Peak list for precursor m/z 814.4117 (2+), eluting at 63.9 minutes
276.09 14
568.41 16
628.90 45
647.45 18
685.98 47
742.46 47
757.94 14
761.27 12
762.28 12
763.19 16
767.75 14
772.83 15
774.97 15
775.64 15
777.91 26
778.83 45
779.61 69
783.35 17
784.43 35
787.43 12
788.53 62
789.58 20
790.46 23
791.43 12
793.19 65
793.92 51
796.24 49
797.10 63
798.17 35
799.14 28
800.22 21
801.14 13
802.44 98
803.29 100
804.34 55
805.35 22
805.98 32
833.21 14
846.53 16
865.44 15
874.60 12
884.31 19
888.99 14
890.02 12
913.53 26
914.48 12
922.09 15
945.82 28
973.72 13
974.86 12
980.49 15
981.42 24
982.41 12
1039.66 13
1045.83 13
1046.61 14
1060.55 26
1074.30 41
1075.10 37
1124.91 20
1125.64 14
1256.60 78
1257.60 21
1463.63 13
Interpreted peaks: 276.09 -> y2-H2O | 568.41 -> b5 | 628.90 -> y10++ | 685.98 -> y11++ | 742.46 -> y12++ | 913.53 -> y7 | 914.48 -> y7 iso1 | 1060.55 -> y8 | 1256.60 -> y10 | 1257.60 -> y10 iso1 | 1463.63 -> b12-H2O
Leading candidate: (+43.01)-TLNPVFNEQFTFK, 0.80
Neutral mass: 1626.809 Da

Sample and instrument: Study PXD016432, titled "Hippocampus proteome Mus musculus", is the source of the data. Sample origin: Mus musculus. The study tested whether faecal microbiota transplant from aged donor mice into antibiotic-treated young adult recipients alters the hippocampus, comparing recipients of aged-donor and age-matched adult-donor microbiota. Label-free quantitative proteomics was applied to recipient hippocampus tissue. Protease: trypsin. Note that the data were acquired on Orbitrap Fusion ETD with CID fragmentation. The fragment scans are low resolution (about ±0.5 m/z).